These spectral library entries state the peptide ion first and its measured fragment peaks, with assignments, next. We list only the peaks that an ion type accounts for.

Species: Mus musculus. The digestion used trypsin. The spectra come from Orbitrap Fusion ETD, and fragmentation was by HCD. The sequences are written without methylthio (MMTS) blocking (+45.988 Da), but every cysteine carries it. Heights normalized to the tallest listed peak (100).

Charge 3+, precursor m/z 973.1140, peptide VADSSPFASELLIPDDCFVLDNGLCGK
1587.640;84.05 [y14]
1375.557;15.00 [y12]
1217.611;26.26 [b12]
1111.533;44.34 [y10]
1104.523;46.57 [b11]
1086.525;16.43 [b11-H2O]
991.450;31.20 [b10]
964.468;56.39 [y9]
865.393;100.00 [y8]
794.825;32.74 [y14^2 isotope]
794.324;25.81 [y14^2]
752.312;58.48 [y7]
645.327;26.37 [int. PFASEL]
637.281;51.95 [y6]
624.177;27.76 [int. PDDCF]
532.243;16.22 [int. PFASE]
523.239;16.00 [y5]
477.113;23.02 [int. PDDC]
373.174;15.91 [b4]
353.132;39.21 [y3]
340.261;16.84 [int. LLI]
328.115;55.09 [int. PDD]
286.140;16.25 [b3]
204.134;14.83 [y2]
147.113;16.48 [y1]
129.102;21.18 [y1-H2O]
120.081;60.06 [Imm-F]
How sure: confident, 99%

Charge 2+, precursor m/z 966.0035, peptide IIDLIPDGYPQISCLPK
1476.718;2.92 [y13]
1363.635;70.80 [y12]
1266.584;3.34 [y11]
1151.563;14.82 [y10]
931.472;24.77 [y8]
706.365;4.17 [y6]
688.315;6.48 [int. PQISCL]
658.285;5.00 [int. PDGYPQ]
593.279;7.17 [y5]
568.367;3.86 [b5]
455.287;43.46 [b4]
433.172;4.54 [int. PDGY]
427.292;23.82 [a4]
357.250;4.75 [y3]
342.203;100.00 [b3]
339.203;7.93 [int. PQI]
314.208;4.81 [a3]
244.166;13.44 [y2]
229.119;9.53 [int. ID]
227.176;16.27 [b2]
226.119;8.39 [int. PQ]
211.144;3.35 [int. IP]
199.181;14.49 [a2]
147.113;3.48 [y1]
136.076;3.90 [Imm-Y]
129.102;3.41 [y1-H2O]
How sure: confident, 99%

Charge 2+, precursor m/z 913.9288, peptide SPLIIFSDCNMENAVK
1529.698;12.65 [y13]
1416.613;49.55 [y12]
1399.598;7.55 [y12-NH3]
1303.528;72.28 [y11]
1156.457;35.47 [y10]
1069.426;12.61 [y9]
954.398;8.45 [y8]
805.390;5.51 [y7]
691.353;7.68 [y6]
560.310;8.62 [y5]
524.346;15.88 [b5]
496.352;6.40 [a5]
431.263;12.43 [y4]
411.262;56.07 [b4]
393.252;8.69 [b4-H2O]
383.267;34.89 [a4]
350.137;8.30 [int. FSD]
324.229;15.49 [int. PLI]
298.177;100.00 [b3]
280.166;13.42 [b3-H2O]
246.182;7.71 [y2]
227.176;7.62 [int. LI]
211.144;18.08 [int. PL]
199.180;12.03 [int. LI-CO]
185.092;27.50 [b2]
183.149;8.11 [int. PL-CO]
157.097;18.18 [a2]
147.112;13.08 [y1]
130.086;6.23 [y1-NH3]
129.102;8.57 [y1-H2O]
120.080;12.66 [Imm-F]
How sure: confident, 99%

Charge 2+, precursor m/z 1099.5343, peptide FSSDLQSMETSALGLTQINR
1648.841;47.42 [y15]
1520.776;99.05 [y14]
1433.724;35.14 [y13]
1302.687;100.00 [y12]
1173.664;68.76 [y11]
1090.533;87.85 [parent-H2O^2]
1072.605;62.15 [y10]
985.577;32.80 [y9]
914.539;29.28 [y8]
801.454;78.17 [y7]
631.357;39.18 [y5]
175.119;60.02 [y1]
120.081;59.22 [Imm-F]
How sure: probable, 90%